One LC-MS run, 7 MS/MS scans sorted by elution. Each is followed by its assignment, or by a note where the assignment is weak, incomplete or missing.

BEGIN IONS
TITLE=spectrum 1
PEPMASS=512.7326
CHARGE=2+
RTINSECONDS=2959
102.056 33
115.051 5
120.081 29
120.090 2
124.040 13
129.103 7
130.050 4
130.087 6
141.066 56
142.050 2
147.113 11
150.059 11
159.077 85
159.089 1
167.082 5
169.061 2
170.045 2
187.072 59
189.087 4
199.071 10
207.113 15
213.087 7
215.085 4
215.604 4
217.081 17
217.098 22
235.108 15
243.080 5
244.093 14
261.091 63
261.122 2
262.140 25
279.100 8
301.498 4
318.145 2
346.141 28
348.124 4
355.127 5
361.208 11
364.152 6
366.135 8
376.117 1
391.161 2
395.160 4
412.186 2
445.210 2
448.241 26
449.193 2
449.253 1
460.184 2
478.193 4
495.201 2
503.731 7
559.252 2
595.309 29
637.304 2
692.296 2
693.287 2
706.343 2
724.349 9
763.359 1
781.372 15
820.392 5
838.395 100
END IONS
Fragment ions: immonium E (102.06), GG internal (115.05), immonium F (120.08), y1-H2O (129.10), y1-NH3 (130.09), y1 (147.11), a2 (159.08), b2-H2O (169.06), b2 (187.07), FS-CO internal (207.11), FS-H2O internal (217.10), FS internal (235.11), b3 (244.09), y2 (262.14), EFS-H2O internal (346.14), y3 (361.21), EFS internal (364.15), GGEF internal (391.16), y4 (448.24), p-H2O^2+ (503.73), y5 (595.31), y6-H2O (706.34), y6 (724.35), y7-H2O (763.36), y7 (781.37), y8-H2O (820.39), y8 (838.40)
Assignment: GEGGEFSVDK
Match confidence: confident, 99%
Order not shown by the fragments: G1-E2

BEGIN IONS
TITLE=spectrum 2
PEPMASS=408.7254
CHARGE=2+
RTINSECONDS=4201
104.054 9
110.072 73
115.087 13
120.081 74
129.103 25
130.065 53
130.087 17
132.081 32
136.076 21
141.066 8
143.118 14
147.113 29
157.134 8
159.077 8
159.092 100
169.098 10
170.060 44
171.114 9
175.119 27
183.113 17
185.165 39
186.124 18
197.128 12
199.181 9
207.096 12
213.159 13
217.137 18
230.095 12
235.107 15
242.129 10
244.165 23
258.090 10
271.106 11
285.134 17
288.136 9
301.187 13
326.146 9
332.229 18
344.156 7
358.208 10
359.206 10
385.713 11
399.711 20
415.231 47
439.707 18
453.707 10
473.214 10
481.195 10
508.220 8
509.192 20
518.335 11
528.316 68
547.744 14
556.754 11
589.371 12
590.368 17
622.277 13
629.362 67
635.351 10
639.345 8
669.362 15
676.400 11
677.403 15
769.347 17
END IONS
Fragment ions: y1-H2O (129.10), y1-NH3 (130.09), y1 (147.11), immonium W (159.09), y2 (244.17), b2 (288.14), y3 (301.19), y4 (358.21), p-NH3^2+ (399.71), y5 (415.23), y6 (528.32), y7 (629.36)
Assignment: WTLGGGPK selected as M+1
Match confidence: confident, 99%
Order not shown by the fragments: none

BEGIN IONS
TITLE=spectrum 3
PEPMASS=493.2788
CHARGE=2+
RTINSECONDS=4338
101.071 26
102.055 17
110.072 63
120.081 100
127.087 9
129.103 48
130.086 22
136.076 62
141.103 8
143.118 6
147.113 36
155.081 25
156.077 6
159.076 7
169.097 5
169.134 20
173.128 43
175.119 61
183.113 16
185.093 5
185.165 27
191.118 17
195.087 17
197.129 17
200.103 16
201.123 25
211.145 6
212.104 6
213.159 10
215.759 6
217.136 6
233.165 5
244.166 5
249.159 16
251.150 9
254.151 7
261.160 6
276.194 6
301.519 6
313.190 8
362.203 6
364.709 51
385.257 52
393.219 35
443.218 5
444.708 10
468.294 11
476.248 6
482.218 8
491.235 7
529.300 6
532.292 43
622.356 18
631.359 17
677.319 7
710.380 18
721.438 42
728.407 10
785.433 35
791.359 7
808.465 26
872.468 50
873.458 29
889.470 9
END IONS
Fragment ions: a2 (173.13), y1 (175.12), b2-H2O (183.11), b2 (201.12), GPV internal (254.15), y6^2+ (364.71), y3 (385.26), y7^2+ (393.22), y4-CH4SO (468.29), y4 (532.29), y5 (631.36), y7-CH4SO (721.44), y6 (728.41), y7 (785.43), y8-CH4SO (808.47), y8 (872.47)
Assignment: LSGPVM(ox)PIR
Match confidence: confident, 99%
Source protein: Large ribosomal subunit protein eL13 (RPL13, P41125); Organism: Gallus gallus; Order not shown by the fragments: P7-I8

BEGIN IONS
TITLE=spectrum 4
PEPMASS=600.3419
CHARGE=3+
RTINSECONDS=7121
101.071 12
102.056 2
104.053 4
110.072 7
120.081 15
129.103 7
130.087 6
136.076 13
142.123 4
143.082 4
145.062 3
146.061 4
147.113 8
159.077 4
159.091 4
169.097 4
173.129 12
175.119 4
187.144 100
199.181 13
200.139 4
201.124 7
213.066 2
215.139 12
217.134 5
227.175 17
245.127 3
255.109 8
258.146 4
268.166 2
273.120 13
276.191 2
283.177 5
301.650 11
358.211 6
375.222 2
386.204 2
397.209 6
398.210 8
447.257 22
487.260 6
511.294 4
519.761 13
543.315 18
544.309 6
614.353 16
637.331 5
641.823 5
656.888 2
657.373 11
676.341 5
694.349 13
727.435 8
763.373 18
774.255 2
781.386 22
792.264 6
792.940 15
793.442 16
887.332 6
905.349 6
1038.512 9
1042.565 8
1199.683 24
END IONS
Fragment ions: immonium Q (101.07), immonium E (102.06), immonium F (120.08), y1-H2O (129.10), y1-NH3 (130.09), y1 (147.11), a2 (187.14), b2 (215.14), GTN-H2O internal (255.11), y2-H2O (258.15), VPA internal (268.17), GTN internal (273.12), y3 (375.22), IGTN internal (386.20), PAVE internal (397.21), y5 (543.32), y11^2+ (656.89), PK(cam)QFV internal (657.37), y14^2+ (792.94), y14^2+ isotope (793.44), y10 (1199.68)
Assignment: TIGTNIPK(cam)QFVPAVEK
Match confidence: unlikely, 35%

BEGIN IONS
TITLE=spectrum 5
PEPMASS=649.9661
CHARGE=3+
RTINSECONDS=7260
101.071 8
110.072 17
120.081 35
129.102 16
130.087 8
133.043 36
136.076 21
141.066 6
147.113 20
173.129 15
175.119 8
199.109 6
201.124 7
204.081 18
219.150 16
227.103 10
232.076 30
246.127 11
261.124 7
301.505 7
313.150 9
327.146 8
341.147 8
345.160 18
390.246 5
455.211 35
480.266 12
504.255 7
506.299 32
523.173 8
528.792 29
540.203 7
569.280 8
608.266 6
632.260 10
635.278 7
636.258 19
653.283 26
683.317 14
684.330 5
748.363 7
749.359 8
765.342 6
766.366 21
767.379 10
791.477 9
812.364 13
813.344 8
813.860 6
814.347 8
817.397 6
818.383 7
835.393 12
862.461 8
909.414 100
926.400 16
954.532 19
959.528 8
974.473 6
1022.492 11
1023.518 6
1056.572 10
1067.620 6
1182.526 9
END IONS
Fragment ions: a1 (101.07), immonium H (110.07), y1-H2O (129.10), y1-NH3 (130.09), immonium C(cam) (133.04), immonium Y (136.08), y1 (147.11), PE-CO internal (199.11), PE internal (227.10), y2-NH3 (261.12), b5^2+ (327.15), PEN internal (341.15), y7^2+ (455.21), b4-NH3 (523.17), b4 (540.20), y4 (569.28), b5-H2O (635.28), b5-NH3 (636.26), b5 (653.28), y5 (683.32), b6-H2O (748.36), b6 (766.37), y6 (812.36), y7 (909.41), b7 (926.40), y8 (1022.49), y9 (1182.53)
Assignment: QHC(cam)NLLC(cam)LPENYQMK
Match confidence: confident, 99%
Order not shown by the fragments: Q1-N4, Y12-M14

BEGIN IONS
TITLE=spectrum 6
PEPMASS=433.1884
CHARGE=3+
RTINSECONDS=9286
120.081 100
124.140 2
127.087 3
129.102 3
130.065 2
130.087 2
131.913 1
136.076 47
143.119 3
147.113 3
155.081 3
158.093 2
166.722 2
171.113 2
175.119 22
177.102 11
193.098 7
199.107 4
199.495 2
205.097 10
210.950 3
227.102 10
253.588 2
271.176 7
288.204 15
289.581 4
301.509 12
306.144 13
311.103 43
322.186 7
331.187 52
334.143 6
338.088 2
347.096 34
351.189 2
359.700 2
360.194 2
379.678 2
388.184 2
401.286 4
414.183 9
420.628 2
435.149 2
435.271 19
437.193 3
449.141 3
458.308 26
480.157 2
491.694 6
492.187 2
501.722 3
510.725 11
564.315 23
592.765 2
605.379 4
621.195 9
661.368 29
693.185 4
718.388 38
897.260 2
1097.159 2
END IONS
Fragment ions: immonium F (120.08), immonium Y (136.08), y1-NH3 (158.09), y1 (175.12), y2-NH3 (271.18), y2 (288.20), y6^2+ (379.68), y3 (401.29), y10^3+ (414.18), y7^2+ (437.19), y4 (458.31), y8-H2O^2+ (501.72), y8^2+ (510.73), y5 (605.38), b6 (693.19), b8 (897.26)
Assignment: GGYFDDFGIIR and a calcium ion in place of two protons (+37.947 Da), position not fixed by the fragments
Match confidence: probable, 90%
Source protein: Glucose-6-phosphate 1-dehydrogenase (g6pd, A0A8M2B959); Organism: Danio rerio

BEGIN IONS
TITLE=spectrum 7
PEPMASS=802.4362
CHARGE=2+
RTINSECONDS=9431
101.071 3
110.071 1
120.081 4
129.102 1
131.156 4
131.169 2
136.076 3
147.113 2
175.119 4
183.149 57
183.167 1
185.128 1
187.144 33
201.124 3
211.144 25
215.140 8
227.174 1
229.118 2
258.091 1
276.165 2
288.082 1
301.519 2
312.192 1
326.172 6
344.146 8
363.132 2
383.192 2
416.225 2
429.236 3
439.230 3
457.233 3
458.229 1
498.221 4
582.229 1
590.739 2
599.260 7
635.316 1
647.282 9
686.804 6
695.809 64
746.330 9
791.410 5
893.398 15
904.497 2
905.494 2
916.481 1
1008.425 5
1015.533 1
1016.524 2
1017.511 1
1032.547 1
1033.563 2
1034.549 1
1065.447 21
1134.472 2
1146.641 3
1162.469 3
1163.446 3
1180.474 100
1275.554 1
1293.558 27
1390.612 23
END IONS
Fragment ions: immonium Q (101.07), y1-H2O (129.10), y1 (147.11), a2 (201.12), b2 (229.12), b3 (344.15), a4 (429.24), b4 (457.23), y5 (635.32), y7 (791.41), y8 (904.50), y8 isotope (905.49), y9-NH3 (1015.53), y9 (1032.55)
Assignment: LDDIIQIGVC(cam)NITK selected as M+2
Match confidence: probable, 90%
Source protein: ATP-dependent RNA helicase SUPV3L1, mitochondrial (SUPV3L1, Q5ZJT0); Organism: Gallus gallus; Order not shown by the fragments: L1-D2, G8-V9, C10-T13

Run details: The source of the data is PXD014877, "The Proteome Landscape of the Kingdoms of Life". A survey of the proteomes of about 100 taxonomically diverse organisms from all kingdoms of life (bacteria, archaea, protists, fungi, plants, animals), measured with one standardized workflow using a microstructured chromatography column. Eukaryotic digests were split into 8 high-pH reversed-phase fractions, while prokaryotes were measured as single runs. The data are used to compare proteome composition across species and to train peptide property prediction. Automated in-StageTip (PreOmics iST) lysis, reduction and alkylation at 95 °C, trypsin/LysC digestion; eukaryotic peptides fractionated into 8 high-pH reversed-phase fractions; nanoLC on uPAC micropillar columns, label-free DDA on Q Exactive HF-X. Peptides were generated by digestion with trypsin. Fragmentation used: HCD.